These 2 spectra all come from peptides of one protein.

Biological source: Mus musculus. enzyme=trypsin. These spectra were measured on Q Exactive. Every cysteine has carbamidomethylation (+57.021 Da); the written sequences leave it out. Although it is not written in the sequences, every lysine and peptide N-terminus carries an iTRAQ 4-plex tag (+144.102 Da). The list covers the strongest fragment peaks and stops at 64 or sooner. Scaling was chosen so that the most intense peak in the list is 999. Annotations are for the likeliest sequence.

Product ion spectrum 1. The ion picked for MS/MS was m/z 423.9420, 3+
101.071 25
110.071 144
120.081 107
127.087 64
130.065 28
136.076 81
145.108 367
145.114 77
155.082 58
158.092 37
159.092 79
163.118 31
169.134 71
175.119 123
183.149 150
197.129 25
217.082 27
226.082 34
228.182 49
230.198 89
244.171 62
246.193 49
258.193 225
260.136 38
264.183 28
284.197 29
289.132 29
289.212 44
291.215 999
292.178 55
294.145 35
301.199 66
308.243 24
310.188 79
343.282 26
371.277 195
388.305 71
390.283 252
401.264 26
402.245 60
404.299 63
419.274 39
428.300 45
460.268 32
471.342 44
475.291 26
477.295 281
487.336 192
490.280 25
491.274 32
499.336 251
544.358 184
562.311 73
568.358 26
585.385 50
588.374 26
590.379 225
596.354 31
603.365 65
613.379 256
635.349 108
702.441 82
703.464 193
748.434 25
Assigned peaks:
  101.071 Q immonium
  127.087 int(GP-28)
  145.108 whole tag
  155.082 int(GP)
  169.134 int(PV-28)
  197.129 int(PV)
  230.198 a1
  244.171 y3^2+
  258.193 b1
  291.215 y1
  343.282 a2
  371.277 b2
  390.283 y2
  471.342 a3
  487.336 y3
  499.336 b3
  544.358 y4
  585.385 a4
  596.354 b4-17
  613.379 b4
Potential peptides:
#1 LIQNLGPVK [confident]

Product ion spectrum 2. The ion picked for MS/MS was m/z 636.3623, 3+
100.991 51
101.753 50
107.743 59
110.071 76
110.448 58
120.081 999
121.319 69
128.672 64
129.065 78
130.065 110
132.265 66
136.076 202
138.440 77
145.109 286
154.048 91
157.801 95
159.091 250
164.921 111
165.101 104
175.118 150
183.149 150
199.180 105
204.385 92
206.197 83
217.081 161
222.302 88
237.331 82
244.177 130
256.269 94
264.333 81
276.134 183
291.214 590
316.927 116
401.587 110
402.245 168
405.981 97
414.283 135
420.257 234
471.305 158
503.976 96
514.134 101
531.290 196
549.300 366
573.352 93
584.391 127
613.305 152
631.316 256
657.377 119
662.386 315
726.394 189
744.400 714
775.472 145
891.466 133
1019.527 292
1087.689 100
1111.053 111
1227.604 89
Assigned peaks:
  120.081 F immonium
  145.109 whole tag
  276.134 int(FQ)
  291.214 y1
  402.245 y2-18
  420.257 y2
  531.290 y3-18
  549.300 y3
  613.305 b4-18
  631.316 b4
  662.386 y4
  726.394 b5-18
  744.400 b5
  775.472 y5
  891.466 b6
  1019.527 b7
Potential peptides:
#1 QQETLFQLLIEEK [confident]

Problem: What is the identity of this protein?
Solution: Inositol polyphosphate 1-phosphatase (Inpp1, P49442).

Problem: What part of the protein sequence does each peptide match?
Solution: QQETLFQLLIEEK (24-36), LIQNLGPVK (385-393).

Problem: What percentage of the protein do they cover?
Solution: The sequence coverage is 22 of 396 residues, equal to 6%.